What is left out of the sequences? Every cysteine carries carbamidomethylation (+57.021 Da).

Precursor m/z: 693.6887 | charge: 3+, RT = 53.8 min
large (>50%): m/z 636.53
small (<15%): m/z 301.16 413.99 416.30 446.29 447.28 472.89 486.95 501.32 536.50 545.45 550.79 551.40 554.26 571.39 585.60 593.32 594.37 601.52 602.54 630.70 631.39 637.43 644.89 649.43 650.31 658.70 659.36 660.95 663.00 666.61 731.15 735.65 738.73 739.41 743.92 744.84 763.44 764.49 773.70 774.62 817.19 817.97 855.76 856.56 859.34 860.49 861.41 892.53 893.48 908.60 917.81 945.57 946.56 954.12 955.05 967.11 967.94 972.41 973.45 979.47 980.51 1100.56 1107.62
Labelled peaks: y4 446.29; y5 593.32; y7 763.44; y8 892.53; y9 979.47; y10 1107.62; b8 859.34; b9 972.41; b9^2 486.95; b10^2 550.79; b12^2 658.70; b14^2 743.92; b18^2 967.11; y7+i 764.49; b8+i 860.49; y8+i 893.48; b9+i 973.45; y9+i 980.51
Top candidate: AVDRECGALQSEAVFSLVK
Assignment confidence: 99%
Mass error: -1.1 ppm
Intensity explained: 26%
Bonds covered: 8 of 18
Protein match: Uncharacterized protein (TCDM_01305, V5BUH4)
Protein positions: 410-428
Precursor neutral mass: 2078.044 Da
Order taken from the database: A1-A8, A13-V14, S16-V18

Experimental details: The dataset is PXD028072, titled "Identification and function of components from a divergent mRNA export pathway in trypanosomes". The origin of the sample is Trypanosoma cruzi Dm28c. Recorded for this sample: strain: Dm28c; treatment: pull-down bait TcSub2. Digestion of the proteins employed trypsin. Source instrument: LTQ Orbitrap XL ETD. MS2 resolution: low (0.5 m/z tolerance).